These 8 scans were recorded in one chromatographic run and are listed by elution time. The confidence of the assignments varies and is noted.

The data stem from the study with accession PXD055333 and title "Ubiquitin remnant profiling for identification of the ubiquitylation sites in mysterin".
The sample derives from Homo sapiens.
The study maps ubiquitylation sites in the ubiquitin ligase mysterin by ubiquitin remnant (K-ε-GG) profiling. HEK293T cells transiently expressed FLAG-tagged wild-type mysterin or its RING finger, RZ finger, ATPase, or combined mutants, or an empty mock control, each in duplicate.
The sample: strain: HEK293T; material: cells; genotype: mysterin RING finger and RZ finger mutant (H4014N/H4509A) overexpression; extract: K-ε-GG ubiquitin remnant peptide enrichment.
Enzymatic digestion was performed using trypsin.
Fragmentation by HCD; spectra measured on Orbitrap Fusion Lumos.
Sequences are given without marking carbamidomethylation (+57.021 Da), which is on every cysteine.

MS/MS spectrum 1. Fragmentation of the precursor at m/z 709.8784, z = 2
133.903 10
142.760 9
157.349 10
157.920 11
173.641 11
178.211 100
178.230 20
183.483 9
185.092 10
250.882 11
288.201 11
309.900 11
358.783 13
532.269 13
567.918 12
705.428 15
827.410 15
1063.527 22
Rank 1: LK(gg)HVSHGEELR, probability 0.90
Precursor mass error: -0.3 ppm
Marked peaks: y2 (288.201), y7 (827.410), y9 (1063.527), y9++ (532.269)

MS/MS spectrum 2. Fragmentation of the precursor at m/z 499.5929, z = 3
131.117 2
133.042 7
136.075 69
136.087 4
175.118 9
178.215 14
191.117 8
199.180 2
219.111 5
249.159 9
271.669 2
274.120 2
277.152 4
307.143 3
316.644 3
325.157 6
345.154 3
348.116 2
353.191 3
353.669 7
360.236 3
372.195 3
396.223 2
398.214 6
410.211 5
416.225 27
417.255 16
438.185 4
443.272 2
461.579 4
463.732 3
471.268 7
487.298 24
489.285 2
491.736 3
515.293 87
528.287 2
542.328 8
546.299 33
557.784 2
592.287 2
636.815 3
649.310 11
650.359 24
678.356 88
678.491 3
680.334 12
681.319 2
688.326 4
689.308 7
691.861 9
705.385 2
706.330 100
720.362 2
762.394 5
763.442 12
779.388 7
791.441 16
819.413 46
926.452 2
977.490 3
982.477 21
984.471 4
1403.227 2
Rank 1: RGTTVYLCEK(gg)R, probability 0.99
Precursor mass error: +0.2 ppm
Marked peaks: y1 (175.118), y2 (417.255), y3 (546.299), y4 (706.330), y4++ (353.669), y5 (819.413), y5++ (410.211), y6 (982.477), b4 (416.225), b5 (515.293), b6 (678.356), b7 (791.441), b7++ (396.223), y3-H2O (528.287), y4-H2O (688.326), y4-NH3 (689.308), y4-NH3++ (345.154), b4-H2O (398.214), a5 (487.298), a6 (650.359), a7 (763.442), int YL-CO (249.159), int LC (274.120), int YL (277.152), immonium C(cam) (133.042), immonium Y (136.075)

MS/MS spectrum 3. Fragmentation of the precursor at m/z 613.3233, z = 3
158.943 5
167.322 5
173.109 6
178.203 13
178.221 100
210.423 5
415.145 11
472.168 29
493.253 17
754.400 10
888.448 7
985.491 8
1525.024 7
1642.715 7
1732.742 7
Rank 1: TPALEELVPGSEEK(gg)PK, probability 0.50 / TPALEELVPGSEEKPK(gg), probability 0.10
The peaks do not settle the modification site.
Marked peaks, assuming the first: y7 (888.448), y8 (985.491), y8++ (493.253), b7 (754.400)

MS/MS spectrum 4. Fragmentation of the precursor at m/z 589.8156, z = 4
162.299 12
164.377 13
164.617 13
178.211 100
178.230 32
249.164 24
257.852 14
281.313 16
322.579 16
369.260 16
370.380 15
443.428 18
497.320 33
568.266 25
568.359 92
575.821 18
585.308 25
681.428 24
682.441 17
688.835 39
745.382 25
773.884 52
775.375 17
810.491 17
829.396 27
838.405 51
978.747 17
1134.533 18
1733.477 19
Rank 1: RVLQALEGLK(gg)MVEKDQDGGR, probability 0.90
Precursor mass error: +0.2 ppm
Marked peaks: y7 (775.375), y10 (1134.533), y11++ (688.835), y12++ (745.382), y13++ (773.884), y14++ (838.405), b3 (369.260), b4 (497.320), b4++ (249.164), b5 (568.359), b6 (681.428), b7 (810.491), y14-H2O++ (829.396), precursor-H2O++++ (585.308)

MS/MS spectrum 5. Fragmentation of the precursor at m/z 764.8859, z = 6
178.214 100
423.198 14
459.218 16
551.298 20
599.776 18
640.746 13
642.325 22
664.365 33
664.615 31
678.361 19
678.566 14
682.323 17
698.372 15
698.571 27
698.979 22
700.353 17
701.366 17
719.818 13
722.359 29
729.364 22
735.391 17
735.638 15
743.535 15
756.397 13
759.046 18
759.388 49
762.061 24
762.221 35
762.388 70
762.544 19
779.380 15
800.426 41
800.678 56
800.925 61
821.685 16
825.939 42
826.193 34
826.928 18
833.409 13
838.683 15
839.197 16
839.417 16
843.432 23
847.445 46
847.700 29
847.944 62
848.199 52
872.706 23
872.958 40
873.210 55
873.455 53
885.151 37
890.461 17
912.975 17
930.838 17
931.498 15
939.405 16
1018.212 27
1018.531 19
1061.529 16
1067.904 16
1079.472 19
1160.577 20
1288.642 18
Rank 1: DVAHWLGCSATSTFNFHPNVRPVPLELHIQGFNISHTQTR, probability 0.90
Precursor mass error: +1.1 ppm
Marked peaks: y5 (642.325), y6 (729.364), y10 (1160.577), y11 (1288.642), y12++ (701.366), y14+++ (551.298), y17+++ (664.365), y23+++ (885.151), y24+++ (930.838), b4 (423.198), b6 (722.359), b7 (779.380), b8 (939.405), b11++ (599.776), b10-H2O (1079.472), precursor-NH3^6 (762.061)

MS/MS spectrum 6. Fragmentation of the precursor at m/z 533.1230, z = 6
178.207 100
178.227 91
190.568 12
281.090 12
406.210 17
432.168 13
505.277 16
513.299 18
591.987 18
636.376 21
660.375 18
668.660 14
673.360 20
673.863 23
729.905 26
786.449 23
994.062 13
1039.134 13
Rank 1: KVDAVFVGTGDLFAAMLLAWTHKHPNNLK, probability 0.60
Marked peaks: y11++ (673.360), y12++ (729.905), y13++ (786.449), y15+++ (591.987), b5 (513.299), b6 (660.375), y11++ iso1 (673.863)

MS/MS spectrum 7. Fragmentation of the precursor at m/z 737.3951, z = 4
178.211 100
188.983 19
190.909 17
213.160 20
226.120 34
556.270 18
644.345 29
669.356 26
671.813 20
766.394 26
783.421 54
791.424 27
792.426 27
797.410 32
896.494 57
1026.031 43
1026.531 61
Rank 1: KFVFFNIPQIQYKNPWVQIMMFK, probability 0.90
Precursor mass error: +0.8 ppm
Marked peaks: y4 (556.270), y5 (669.356), y6 (797.410), b6 (783.421), b7 (896.494), b16++ (1026.031), b6-NH3 (766.394), int PQ (226.120), b16++ iso1 (1026.531)

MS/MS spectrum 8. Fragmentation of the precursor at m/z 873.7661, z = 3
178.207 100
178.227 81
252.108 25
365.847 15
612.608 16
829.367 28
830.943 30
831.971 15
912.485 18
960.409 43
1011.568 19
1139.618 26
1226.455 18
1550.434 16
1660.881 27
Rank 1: HNIMDFAMPYFIQVMKEYLTK, probability 0.90
Precursor mass error: +1.1 ppm
Marked peaks: y7 (912.485), y8 (1011.568), y9 (1139.618), b2 (252.108), b7 (829.367), b8 (960.409)